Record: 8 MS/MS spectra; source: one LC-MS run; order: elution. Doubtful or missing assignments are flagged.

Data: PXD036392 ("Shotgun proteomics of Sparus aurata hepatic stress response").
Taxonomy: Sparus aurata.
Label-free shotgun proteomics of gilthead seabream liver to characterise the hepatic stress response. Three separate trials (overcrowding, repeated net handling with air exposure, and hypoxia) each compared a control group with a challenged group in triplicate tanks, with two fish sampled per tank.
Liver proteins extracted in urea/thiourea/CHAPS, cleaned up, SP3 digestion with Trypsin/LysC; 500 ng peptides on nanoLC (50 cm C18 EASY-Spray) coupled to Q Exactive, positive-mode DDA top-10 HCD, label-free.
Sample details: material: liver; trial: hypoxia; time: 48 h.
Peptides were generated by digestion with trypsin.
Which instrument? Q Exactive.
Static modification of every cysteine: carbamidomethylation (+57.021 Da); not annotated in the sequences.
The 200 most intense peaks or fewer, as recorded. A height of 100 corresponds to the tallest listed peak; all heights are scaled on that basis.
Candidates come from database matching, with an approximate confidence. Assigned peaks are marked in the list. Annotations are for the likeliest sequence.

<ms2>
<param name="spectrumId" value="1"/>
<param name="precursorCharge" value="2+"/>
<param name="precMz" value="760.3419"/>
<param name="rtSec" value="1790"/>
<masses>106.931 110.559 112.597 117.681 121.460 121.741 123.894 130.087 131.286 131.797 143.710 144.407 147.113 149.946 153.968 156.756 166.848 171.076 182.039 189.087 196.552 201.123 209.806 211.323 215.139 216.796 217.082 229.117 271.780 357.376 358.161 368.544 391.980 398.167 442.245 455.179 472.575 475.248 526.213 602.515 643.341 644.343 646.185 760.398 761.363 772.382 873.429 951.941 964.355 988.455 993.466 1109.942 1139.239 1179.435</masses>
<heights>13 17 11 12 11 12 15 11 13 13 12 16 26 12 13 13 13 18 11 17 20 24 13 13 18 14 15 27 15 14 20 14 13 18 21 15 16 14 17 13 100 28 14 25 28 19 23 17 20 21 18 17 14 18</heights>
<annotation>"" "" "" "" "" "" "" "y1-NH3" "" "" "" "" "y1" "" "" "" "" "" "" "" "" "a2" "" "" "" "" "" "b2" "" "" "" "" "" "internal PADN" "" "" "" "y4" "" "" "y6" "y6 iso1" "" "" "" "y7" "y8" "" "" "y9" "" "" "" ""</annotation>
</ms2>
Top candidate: LDTSDDTEPADNVK
Certainty: high
Modifications: none
Calculated mass: 1518.6686 Da
Mass error: +0.5 ppm

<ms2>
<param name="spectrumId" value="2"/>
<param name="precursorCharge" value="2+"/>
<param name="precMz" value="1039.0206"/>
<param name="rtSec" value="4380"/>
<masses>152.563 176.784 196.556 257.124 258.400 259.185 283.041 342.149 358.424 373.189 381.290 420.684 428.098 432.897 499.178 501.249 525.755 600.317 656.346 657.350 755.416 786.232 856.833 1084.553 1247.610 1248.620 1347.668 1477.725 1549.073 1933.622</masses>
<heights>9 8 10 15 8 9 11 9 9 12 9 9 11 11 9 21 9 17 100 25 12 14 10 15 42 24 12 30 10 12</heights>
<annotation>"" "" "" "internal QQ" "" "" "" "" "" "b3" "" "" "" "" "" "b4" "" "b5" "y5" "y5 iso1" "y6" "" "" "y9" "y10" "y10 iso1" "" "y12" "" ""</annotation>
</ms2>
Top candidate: MIQQVMVYNNTVPQQQR
Certainty: fairly high
Modifications: none
Calculated mass: 2076.0245 Da
Mass error: +1.1 ppm

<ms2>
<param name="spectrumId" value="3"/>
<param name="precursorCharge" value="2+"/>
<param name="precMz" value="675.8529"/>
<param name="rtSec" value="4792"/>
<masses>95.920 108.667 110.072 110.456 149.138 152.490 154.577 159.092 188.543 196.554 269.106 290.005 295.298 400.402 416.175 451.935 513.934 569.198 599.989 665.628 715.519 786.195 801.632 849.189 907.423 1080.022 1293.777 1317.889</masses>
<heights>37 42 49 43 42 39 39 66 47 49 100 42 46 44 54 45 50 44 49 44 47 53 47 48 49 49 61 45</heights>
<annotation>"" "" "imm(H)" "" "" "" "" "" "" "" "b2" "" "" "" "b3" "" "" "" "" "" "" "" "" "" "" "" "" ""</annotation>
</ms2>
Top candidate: MHFNPELPPLR
Certainty: low

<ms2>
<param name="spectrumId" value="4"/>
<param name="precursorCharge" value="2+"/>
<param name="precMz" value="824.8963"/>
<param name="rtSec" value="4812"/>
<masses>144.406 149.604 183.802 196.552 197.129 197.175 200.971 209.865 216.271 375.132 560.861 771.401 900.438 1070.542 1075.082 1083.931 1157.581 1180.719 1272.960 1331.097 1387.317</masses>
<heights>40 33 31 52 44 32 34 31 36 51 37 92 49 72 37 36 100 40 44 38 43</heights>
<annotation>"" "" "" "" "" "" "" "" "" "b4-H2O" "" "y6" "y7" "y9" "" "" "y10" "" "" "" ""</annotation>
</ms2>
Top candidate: SSMSVSGLEPELQER
Certainty: fairly high
Modifications: none
Calculated mass: 1647.7774 Da
Mass error: +0.4 ppm

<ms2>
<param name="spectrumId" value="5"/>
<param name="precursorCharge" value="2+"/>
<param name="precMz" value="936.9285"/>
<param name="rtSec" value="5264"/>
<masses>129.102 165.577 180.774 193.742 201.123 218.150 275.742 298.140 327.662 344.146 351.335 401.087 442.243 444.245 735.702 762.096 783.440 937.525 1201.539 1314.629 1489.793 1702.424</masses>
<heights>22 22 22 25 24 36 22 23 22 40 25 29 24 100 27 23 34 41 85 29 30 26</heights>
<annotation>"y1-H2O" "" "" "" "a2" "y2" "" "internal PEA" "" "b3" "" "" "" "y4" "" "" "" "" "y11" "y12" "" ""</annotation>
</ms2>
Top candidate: LDDSQLGSTDYSFPEAK
Certainty: fairly high
Modifications: none
Calculated mass: 1871.8425 Da
Mass error: -0.0 ppm

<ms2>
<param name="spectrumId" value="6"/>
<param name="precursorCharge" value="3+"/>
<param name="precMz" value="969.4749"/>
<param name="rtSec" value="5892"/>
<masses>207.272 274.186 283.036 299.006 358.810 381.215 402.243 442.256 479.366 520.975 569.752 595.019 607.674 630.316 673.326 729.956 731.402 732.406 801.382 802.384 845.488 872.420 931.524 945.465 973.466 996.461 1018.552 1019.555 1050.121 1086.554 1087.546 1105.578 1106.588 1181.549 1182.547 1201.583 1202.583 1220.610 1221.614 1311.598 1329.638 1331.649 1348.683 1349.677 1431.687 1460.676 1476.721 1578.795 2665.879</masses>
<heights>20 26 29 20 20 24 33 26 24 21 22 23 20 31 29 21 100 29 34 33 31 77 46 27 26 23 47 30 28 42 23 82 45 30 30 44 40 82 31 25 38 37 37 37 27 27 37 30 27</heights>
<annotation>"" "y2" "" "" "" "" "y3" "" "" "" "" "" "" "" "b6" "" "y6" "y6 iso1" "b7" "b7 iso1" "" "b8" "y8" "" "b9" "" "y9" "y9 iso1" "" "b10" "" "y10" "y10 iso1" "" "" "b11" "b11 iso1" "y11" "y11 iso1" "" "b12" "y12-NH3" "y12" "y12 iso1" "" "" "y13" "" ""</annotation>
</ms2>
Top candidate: SRNDSLQATLDQTQQDSSSLSELQVR
Certainty: high
Modifications: none
Calculated mass: 2905.4013 Da
Mass error: +0.5 ppm

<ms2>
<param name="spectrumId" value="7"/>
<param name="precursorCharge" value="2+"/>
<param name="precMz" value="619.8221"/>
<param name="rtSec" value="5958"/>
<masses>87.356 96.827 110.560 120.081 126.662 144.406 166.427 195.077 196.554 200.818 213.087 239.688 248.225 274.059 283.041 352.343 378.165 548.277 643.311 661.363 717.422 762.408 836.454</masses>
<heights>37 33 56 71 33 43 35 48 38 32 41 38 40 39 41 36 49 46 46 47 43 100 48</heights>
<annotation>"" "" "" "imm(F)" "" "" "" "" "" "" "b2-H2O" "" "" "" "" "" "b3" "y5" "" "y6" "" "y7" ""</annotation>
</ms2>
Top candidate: (ac)-STFVTLSTGQR
Certainty: fairly high
Modifications: acetylation on the N-terminus
Calculated mass: 1237.6303 Da
Mass error: -0.5 ppm

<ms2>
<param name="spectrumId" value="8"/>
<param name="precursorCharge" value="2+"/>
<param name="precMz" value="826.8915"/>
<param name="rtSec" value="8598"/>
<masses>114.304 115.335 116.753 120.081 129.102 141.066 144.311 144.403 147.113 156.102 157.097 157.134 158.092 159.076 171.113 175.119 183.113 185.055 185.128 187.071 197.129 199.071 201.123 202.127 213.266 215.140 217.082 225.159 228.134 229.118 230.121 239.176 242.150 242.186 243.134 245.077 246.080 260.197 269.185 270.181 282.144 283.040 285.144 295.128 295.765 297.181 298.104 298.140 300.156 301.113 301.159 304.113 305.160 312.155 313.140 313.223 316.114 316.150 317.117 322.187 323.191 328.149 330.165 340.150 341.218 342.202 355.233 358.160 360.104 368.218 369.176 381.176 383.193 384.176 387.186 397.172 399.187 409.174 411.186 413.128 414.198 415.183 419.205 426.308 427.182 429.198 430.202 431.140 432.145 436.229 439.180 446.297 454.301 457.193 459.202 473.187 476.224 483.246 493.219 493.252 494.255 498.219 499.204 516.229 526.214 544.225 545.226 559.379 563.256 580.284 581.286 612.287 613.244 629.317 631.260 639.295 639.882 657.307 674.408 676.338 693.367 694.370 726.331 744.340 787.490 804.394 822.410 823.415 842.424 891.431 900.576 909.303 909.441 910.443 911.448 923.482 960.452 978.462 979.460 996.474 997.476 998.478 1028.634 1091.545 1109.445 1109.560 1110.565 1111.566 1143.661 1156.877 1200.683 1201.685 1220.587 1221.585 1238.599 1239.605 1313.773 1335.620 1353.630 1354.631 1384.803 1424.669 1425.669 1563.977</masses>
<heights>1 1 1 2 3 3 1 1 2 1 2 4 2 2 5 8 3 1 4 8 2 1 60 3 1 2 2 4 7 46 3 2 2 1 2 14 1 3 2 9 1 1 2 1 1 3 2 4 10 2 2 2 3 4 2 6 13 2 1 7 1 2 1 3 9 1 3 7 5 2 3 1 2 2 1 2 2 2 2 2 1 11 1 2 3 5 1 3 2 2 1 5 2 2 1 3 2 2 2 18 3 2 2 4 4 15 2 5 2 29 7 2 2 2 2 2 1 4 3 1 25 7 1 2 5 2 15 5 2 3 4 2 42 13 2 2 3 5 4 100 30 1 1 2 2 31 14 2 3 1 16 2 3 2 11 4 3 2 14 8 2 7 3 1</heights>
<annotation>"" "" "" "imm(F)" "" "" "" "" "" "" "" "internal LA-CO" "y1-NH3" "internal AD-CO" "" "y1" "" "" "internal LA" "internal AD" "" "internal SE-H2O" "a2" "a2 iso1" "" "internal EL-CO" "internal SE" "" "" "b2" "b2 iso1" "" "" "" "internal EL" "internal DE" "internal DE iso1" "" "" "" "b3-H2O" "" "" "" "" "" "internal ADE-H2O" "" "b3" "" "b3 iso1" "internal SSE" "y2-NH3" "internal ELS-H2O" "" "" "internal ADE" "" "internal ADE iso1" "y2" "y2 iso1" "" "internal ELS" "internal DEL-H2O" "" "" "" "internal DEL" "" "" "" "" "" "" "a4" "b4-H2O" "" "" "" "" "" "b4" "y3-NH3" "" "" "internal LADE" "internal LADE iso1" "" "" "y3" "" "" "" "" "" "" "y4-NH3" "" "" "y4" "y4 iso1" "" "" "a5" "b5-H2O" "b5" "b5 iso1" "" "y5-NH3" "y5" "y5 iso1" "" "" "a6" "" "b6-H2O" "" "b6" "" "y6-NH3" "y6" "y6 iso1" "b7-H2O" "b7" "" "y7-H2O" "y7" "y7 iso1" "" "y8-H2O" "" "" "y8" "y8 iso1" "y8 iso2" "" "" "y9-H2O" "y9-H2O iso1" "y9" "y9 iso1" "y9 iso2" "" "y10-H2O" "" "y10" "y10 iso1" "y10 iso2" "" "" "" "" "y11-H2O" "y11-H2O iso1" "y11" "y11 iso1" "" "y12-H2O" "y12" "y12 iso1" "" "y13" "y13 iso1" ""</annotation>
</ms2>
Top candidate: DLADELSSELSGNFR
Certainty: high
Modifications: none
Calculated mass: 1651.7689 Da
Mass error: -0.3 ppm
Further peaks fit a co-eluting peptide: IGVAIGDQILDLSVIK (2+), giving y1 147.113, b2 171.113, y2 260.197, b3 270.181, b4 341.218, y4 446.297, b5 454.301, y5 559.379, y6 674.408, y7 787.490, y8 900.576, y9 1028.634, y10 1143.661, y11 1200.683, y12 1313.773, y13 1384.803